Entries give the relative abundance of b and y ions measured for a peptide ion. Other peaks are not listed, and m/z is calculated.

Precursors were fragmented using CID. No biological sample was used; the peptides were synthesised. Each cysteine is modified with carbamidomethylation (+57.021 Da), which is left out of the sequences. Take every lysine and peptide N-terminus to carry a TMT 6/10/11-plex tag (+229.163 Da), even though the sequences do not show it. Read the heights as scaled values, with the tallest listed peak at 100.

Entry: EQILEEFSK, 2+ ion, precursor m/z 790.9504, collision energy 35
359.21:50% "b1"
376.28:41% "y1"
434.73:4% "y5^2"
463.31:41% "y2"
487.27:83% "b2"
491.28:2% "y6^2"
547.82:2% "y7^2"
600.36:82% "b3"
610.38:83% "y3"
611.85:26% "y8^2"
713.44:88% "b4"
739.42:78% "y4"
842.48:68% "b5"
868.46:71% "y5"
971.52:68% "b6"
981.55:100% "y6"
1094.63:41% "y7"
1118.59:27% "b7"
1205.63:33% "b8"
1222.69:35% "y8"

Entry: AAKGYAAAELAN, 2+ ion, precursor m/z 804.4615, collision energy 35
301.21:1% "b1"
510.82:7% "b6^2"
546.33:11% "b7^2"
581.85:9% "b8^2"
646.37:85% "b9^2"
659.34:1% "y7"
702.92:65% "b10^2"
729.50:6% "b3"
738.43:100% "b11^2"
786.52:12% "b4"
949.59:2% "b5"
1020.62:3% "b6"
1091.66:3% "b7"
1162.70:4% "b8"
1291.74:3% "b9"
1307.72:2% "y11"

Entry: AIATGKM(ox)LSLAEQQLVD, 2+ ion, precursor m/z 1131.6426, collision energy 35
414.29:3% "b2"
485.33:3% "b3"
586.38:2% "b4"
630.89:2% "b8^2"
643.40:2% "b5"
674.41:3% "b9^2"
731.36:6% "y6"
766.47:7% "b11^2"
830.99:15% "b12^2"
895.02:20% "b13^2"
915.48:1% "y8"
959.05:71% "b14^2"
981.54:2% "y16^2"
1000.66:6% "b6"
1002.51:5% "y9"
1015.59:100% "b15^2"
1065.12:97% "b16^2"
1115.59:2% "y10"
1147.69:2% "b7"
1260.78:6% "b8"
1347.81:4% "b9"
1460.89:6% "b10"
1531.93:4% "b11"
1660.97:5% "b12"
1676.91:2% "y13"
1777.96:1% "y14"
1789.03:2% "b13"
1848.99:1% "y15"

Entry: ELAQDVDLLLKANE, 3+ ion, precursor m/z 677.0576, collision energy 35
262.10:5% "y2"
333.14:6% "y3"
402.24:2% "y5^2"
458.79:3% "y6^2"
472.30:3% "b2"
515.33:2% "y7^2"
543.33:5% "b3"
572.84:3% "y8^2"
690.40:18% "y4"
743.92:1% "y11^2"
786.42:11% "b5"
803.48:11% "y5"
849.02:100% "b11^2"
884.53:74% "b12^2"
885.49:20% "b6"
916.57:4% "y6"
941.56:1% "b13^2"
1000.51:9% "b7"
1113.60:3% "b8"
1226.68:1% "b9"

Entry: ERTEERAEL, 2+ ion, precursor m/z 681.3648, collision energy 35
359.21:8% "b1"
373.69:1% "y6^2"
424.21:2% "y7^2"
437.73:4% "b5^2"
488.28:18% "y4"
502.26:16% "y8^2"
515.31:22% "b2"
551.30:13% "b7^2"
616.36:100% "b3"
617.33:77% "y5"
745.40:48% "b4"
746.37:13% "y6"
847.42:9% "y7"
874.45:16% "b5"
1003.52:5% "y8"

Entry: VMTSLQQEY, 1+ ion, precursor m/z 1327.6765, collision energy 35
460.28:10% "b2"
561.33:13% "b3"
648.36:21% "b4"
761.44:28% "b5"
889.50:56% "b6"
999.45:5% "y8"
1017.56:53% "b7"
1146.60:100% "b8"

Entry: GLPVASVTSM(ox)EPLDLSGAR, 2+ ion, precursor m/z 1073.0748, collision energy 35
400.28:4% "b2"
503.29:7% "y5"
596.40:2% "b4"
667.43:2% "b5"
754.47:2% "b6"
828.46:6% "y8"
853.53:2% "b7"
954.58:1% "b8"
957.50:1% "y9"
1041.61:100% "b9"
1292.62:3% "y12"
1317.69:2% "b11"
1414.74:1% "b12"
1478.72:2% "y14"
1549.75:1% "y15"
1642.86:4% "b14"
1745.87:5% "y17"

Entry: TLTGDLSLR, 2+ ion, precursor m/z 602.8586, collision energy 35
175.12:3% "y1"
288.20:1% "y2"
331.22:7% "b1"
375.24:1% "y3"
444.30:6% "b2"
488.32:98% "y4"
545.35:5% "b3"
660.37:4% "y6"
717.40:100% "b5"
761.42:8% "y7"
830.48:7% "b6"
874.50:10% "y8"
917.51:12% "b7"
1030.60:6% "b8"

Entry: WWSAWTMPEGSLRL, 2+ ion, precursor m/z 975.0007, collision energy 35
386.22:2% "y7^2"
416.25:43% "b1"
502.27:17% "y9^2"
545.34:64% "y5"
602.33:36% "b2"
674.38:12% "y6"
689.36:44% "b3"
760.40:63% "b4"
767.38:2% "y13^2"
771.44:81% "y7"
902.48:43% "y8"
909.45:100% "b13^2"
946.48:85% "b5"
1003.52:65% "y9"
1047.53:55% "b6"
1178.57:45% "b7"
1189.60:52% "y10"
1260.64:39% "y11"
1275.62:1% "b8"
1347.67:87% "y12"
1404.66:36% "b9"
1461.68:1% "b10"
1533.75:70% "y13"
1548.71:4% "b11"
1661.80:2% "b12"

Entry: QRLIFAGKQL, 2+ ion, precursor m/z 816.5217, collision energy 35
358.23:6% "b1"
514.33:13% "b2"
617.42:7% "y3"
627.41:6% "b3"
637.91:9% "y9^2"
674.44:25% "y4"
686.95:48% "b8^2"
740.50:17% "b4"
745.48:20% "y5"
750.97:100% "b9^2"
887.57:12% "b5"
892.55:32% "y6"
958.60:13% "b6"
1005.63:16% "y7"
1015.62:8% "b7"
1118.71:25% "y8"
1274.81:3% "y9"
1372.88:2% "b8"